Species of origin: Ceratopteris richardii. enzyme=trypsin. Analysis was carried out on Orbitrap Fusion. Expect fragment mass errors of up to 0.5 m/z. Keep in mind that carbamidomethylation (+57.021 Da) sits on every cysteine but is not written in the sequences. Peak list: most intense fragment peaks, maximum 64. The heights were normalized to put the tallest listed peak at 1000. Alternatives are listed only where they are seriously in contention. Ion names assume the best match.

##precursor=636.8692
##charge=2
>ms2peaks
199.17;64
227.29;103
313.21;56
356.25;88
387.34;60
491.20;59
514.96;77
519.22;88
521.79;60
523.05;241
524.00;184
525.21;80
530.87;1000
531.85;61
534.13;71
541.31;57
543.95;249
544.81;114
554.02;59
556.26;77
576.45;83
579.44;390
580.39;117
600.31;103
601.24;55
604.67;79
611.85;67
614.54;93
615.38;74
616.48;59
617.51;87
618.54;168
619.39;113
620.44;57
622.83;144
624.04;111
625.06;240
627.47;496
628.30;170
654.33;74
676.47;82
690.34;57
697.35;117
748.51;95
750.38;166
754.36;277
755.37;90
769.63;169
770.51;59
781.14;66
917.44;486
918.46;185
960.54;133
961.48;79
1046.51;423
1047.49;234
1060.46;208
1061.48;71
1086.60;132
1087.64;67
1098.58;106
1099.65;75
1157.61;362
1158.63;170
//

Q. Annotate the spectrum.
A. y8 = 750.38 | y10 = 960.54 | b3 = 313.21 | b7 = 748.51 | b11 = 1086.60 | b12 = 1157.61 | precursor-H2O(2+) = 627.47 | y10+i = 961.48 | b11+i = 1087.64 | b12+i = 1158.63

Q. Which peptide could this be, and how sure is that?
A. ALQPLPQPVAAAP
ID confidence: near certain
Other possibilities: none in contention